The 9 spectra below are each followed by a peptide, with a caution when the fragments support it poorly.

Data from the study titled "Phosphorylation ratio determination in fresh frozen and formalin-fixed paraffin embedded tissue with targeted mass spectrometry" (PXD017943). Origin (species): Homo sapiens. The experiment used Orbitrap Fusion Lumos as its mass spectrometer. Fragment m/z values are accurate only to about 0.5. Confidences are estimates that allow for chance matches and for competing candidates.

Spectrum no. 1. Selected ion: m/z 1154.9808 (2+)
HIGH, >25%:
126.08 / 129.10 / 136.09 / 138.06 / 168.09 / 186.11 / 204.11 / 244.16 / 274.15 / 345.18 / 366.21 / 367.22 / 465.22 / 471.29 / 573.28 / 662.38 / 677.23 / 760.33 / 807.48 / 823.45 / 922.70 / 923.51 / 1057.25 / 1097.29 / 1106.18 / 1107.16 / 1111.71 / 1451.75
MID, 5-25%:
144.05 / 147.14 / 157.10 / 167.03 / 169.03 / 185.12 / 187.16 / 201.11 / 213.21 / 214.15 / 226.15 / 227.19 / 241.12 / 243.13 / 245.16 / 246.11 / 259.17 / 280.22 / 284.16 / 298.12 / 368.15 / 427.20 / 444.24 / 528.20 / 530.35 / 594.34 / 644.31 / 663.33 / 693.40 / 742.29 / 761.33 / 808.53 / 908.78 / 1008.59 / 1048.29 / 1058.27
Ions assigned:
mz,ion
129.10,y_1-18
136.09,immonium Y
147.14,y_1
157.10,a_2
167.03,b_2-18
185.12,b_2
226.15,y_2-18
244.16,y_2
280.22,b_3-18
298.12,b_3
345.18,y_3
367.22,b_4-98
368.15,b_4-98 iso1
427.20,y_4-17
444.24,y_4
465.22,b_4
573.28,y_5
677.23,b_6
760.33,b_7-98
761.33,b_7-98 iso1
823.45,y_7
922.70,y_8 or y_16(2+)
1106.18,parent-98(2+)
1111.71,y_19(2+)
1451.75,y_13
Possible sequences:
1. SPLS(ph)PDT(ph)PSSEEVSYEVTPK | 80%
2. S(ph)PLSPDT(ph)PSSEEVSYEVTPK | 10%
The peaks do not settle the modification site.
Taxon: Homo sapiens
Observed mass: 2307.947 Da

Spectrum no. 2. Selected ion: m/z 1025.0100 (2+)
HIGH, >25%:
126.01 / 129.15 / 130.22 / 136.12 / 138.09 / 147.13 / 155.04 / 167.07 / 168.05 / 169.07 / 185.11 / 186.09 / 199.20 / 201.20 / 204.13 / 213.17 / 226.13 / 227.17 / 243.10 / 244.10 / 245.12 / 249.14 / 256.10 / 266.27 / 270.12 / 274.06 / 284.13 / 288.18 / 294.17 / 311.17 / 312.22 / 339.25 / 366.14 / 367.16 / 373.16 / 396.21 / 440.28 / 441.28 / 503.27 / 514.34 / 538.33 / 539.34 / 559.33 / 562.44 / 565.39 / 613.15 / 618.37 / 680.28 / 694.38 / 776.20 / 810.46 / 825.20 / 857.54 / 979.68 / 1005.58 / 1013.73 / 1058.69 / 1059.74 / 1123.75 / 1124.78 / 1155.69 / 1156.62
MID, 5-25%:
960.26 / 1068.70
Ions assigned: none
Possible sequences: none found
Observed mass: 2048.005 Da

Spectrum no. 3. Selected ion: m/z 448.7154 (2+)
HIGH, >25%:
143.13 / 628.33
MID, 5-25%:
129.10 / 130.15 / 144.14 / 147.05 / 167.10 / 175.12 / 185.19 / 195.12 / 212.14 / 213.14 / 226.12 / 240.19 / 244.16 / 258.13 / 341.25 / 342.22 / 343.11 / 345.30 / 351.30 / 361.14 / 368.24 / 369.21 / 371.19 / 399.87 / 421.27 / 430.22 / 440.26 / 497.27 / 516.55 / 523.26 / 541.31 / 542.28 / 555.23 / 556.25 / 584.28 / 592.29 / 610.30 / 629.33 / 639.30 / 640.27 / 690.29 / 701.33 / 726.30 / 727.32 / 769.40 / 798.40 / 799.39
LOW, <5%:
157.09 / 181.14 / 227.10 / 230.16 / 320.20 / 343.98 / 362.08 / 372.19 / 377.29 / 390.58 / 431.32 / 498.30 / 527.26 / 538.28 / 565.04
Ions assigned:
mz,ion
157.09,y_1-18
175.12,y_1
230.16,a_3
240.19,b_3-18
244.16,y_2-98
258.13,b_3
341.25,y_3-98
371.19,y_7-98(2+)
399.87,parent-98(2+)
523.26,y_4-17
541.31,y_5-98
542.28,y_5-98 iso1
555.23,b_6
556.25,b_6 iso1
639.30,y_5
Possible sequences:
1. GSLVTPS(ph)R | 55%
2. GSLVT(ph)PSR | 40%
The peaks do not settle the modification site.
Observed mass: 895.416 Da

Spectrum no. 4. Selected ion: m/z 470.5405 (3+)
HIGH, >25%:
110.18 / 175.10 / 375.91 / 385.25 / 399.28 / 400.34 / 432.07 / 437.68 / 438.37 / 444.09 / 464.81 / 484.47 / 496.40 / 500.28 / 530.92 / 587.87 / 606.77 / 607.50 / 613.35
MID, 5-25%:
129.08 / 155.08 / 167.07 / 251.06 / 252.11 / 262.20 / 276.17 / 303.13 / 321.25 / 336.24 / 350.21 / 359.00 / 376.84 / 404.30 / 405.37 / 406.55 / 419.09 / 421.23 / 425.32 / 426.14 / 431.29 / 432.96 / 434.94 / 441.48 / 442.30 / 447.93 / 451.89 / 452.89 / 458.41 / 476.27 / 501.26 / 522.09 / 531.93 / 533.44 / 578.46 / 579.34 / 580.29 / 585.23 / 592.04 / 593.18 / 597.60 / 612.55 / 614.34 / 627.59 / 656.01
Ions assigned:
mz,ion
175.10,y_1
252.11,b_2
262.20,y_2
350.21,b_7-98(2+)
375.91,y_6(2+)
399.28,y_3 or b_7(2+)
404.30,y_7(2+)
419.09,b_3
437.68,parent-98(3+)
447.93,y_8(2+)
464.81,parent-18(3+)
496.40,y_9(2+)
500.28,y_4
501.26,y_4 iso1
585.23,b_5-18
587.87,y_11-98(2+)
613.35,y_5
614.34,y_5 iso1
Possible sequences:
1. HNS(ph)PSGHLTHSR | 99%
Calculated mass: 1408.5997 Da
Taxon: Homo sapiens
Observed mass: 1408.600 Da

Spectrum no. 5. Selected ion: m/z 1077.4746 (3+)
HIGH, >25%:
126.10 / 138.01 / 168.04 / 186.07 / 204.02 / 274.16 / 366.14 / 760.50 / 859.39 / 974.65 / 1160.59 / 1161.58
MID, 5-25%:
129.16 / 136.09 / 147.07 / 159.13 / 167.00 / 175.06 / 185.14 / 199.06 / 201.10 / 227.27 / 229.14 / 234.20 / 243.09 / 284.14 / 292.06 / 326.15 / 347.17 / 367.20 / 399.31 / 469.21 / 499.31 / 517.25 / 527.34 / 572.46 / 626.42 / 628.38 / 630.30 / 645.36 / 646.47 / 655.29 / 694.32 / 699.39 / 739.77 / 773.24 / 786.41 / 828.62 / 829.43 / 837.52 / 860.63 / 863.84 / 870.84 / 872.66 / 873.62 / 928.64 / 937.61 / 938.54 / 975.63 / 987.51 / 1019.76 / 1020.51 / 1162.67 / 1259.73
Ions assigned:
mz,ion
129.16,y_1-18
147.07,y_1 or a_2
159.13,immonium W
175.06,b_2
204.02,a_3
234.20,y_2
347.17,y_3 or b_4
499.31,y_5-18
517.25,y_5
628.38,y_6-17
645.36,y_6
760.50,y_7
837.52,b_16-98(2+)
859.39,y_8
937.61,b_18-98(2+)
974.65,y_9
975.63,y_9 iso1
1019.76,y_27(3+)
1160.59,y_10
1161.58,y_10 iso1
1259.73,y_11
Possible sequences:
1. SSGDGTEWDKDDLS(ph)PTAEVWDVDQGLISK | 70%
2. SSGDGT(ph)EWDKDDLSPTAEVWDVDQGLISK | 20%
The peaks do not settle the modification site.
Taxon: Homo sapiens
Observed mass: 3229.402 Da

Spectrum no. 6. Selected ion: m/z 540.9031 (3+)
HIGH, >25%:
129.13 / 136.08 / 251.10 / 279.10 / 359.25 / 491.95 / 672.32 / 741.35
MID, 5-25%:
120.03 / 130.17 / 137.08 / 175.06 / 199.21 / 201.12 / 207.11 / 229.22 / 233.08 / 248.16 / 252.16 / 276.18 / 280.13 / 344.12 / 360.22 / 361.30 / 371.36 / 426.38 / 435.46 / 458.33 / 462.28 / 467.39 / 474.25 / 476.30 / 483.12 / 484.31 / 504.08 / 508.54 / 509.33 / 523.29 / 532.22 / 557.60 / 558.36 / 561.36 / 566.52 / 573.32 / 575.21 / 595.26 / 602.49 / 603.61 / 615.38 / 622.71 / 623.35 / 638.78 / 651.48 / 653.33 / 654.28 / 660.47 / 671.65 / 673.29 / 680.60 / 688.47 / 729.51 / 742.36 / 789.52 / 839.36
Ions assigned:
mz,ion
120.03,immonium F
136.08,immonium Y
175.06,y_1
251.10,a_2
279.10,b_2
359.25,y_3
360.22,y_3 iso1
371.36,y_7-98(2+)
426.38,b_7-98(2+)
435.46,y_8-98(2+)
474.25,y_4
484.31,y_8(2+)
508.54,parent-98(3+)
566.52,y_10-98(2+)
575.21,y_5
615.38,y_10(2+)
654.28,b_5
672.32,y_6
673.29,y_6 iso1
680.60,b_11(2+) or y_12-98(2+)
729.51,y_12(2+)
741.35,y_7-98
742.36,y_7-98 iso1
839.36,y_7
Possible sequences:
1. YDLDFKS(ph)PTDPSR | 99%
Calculated mass: 1619.6869 Da
Taxon: Homo sapiens
Observed mass: 1619.687 Da

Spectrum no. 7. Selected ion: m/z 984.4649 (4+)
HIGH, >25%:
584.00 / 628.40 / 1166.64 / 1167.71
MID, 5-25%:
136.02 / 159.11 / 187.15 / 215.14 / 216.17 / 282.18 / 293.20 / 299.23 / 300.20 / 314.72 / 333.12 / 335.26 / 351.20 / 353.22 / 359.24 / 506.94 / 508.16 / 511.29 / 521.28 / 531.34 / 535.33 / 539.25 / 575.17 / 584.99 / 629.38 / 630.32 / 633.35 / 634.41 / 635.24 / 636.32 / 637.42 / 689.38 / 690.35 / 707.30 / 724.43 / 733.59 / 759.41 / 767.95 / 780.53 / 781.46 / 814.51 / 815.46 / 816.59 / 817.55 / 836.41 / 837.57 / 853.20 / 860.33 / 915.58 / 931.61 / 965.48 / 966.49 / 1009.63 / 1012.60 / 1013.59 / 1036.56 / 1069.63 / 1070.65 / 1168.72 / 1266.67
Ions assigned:
mz,ion
136.02,immonium Y
159.11,immonium W
187.15,a_2
215.14,b_2
314.72,y_6(2+)
359.24,y_3
506.94,y_9(2+)
531.34,y_5
535.33,y_10(2+)
584.00,y_11(2+)
628.40,y_6
629.38,y_6 iso1
634.41,y_12(2+)
636.32,b_5
689.38,b_6-18
707.30,b_6
733.59,y_14(2+) or b_13(2+)
767.95,y_15-98(2+)
814.51,y_7
815.46,y_7 iso1
836.41,b_7
837.57,b_7 iso1
915.58,y_8
1012.60,y_9
1036.56,b_9
1069.63,y_10
1070.65,y_10 iso1
1166.64,y_11
1167.71,y_11 iso1
Possible sequences:
1. TLYEEAEEANDLSQQVANLAIS(ph)PTTPGPTWPGDALR | 85%
2. TLYEEAEEANDLS(ph)QQVANLAISPTTPGPTWPGDALR | 5%
The peaks do not settle the modification site.
Calculated mass: 3933.8310 Da
Taxon: Homo sapiens
Observed mass: 3933.830 Da

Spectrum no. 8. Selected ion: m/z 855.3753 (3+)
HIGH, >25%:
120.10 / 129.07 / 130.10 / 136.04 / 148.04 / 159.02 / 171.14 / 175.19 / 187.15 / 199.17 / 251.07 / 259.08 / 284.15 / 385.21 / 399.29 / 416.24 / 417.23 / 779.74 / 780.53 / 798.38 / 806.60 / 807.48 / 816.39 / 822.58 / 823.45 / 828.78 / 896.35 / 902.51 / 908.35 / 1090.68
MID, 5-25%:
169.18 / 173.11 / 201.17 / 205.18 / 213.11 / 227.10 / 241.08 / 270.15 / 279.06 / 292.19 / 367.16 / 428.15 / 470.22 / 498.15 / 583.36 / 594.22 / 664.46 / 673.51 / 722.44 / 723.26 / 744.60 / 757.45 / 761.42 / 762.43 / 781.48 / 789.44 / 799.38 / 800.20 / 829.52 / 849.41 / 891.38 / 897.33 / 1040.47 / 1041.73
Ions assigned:
mz,ion
120.10,immonium F
136.04,immonium Y
159.02,immonium W
171.14,a_2
175.19,y_1
199.17,b_2
270.15,b_3
292.19,y_5(2+)
367.16,b_4-18
385.21,b_4
416.24,y_4
417.23,y_4 iso1
583.36,y_5
594.22,y_10(2+)
761.42,b_8
798.38,y_8-98
822.58,parent-98(3+)
828.78,y_14(2+)
849.41,parent-18(3+)
896.35,y_8
897.33,y_8 iso1
902.51,y_15(2+)
908.35,b_9
1041.73,y_19-98(2+)
1090.68,y_19(2+)
Possible sequences:
1. TPADTGFAFPDWAYKPESS(ph)PGSR | 90%
2. TPADTGFAFPDWAYKPES(ph)SPGSR | 5%
The peaks do not settle the modification site.
Calculated mass: 2563.1057 Da
Taxon: Homo sapiens
Observed mass: 2563.104 Da

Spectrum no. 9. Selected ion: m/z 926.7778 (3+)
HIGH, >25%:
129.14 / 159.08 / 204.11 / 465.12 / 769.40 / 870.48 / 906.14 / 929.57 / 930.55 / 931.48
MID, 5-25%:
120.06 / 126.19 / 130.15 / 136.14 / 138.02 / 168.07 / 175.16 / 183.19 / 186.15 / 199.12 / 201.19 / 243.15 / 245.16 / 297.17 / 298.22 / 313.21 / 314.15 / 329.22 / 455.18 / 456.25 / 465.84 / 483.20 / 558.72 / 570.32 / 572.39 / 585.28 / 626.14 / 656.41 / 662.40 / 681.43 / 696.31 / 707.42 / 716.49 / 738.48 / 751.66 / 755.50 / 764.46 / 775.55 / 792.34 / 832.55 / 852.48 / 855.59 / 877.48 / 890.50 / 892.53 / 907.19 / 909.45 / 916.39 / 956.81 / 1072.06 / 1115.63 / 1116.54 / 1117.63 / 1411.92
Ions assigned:
mz,ion
175.16,y_1
201.19,y_3(2+)
465.12,y_8(2+)
585.28,b_6-98
656.41,b_7-98
662.40,y_5
769.40,b_8-98
775.55,y_6
832.55,y_7 or b_16(2+)
870.48,b_9-98
906.14,y_16(2+)
916.39,b_17-18(2+)
929.57,y_8
930.55,y_8 iso1
956.81,y_17(2+)
1115.63,y_9
1411.92,y_12
Possible sequences:
1. TGS(ph)LDEALTPNTSPAQWPGITC(cam)LIR | 70%
2. T(ph)GSLDEALTPNTSPAQWPGITC(cam)LIR | 15%
3. TGSLDEALT(ph)PNTSPAQWPGITC(cam)LIR | 10%
The peaks do not settle the modification site.
Taxon: Homo sapiens
Observed mass: 2777.312 Da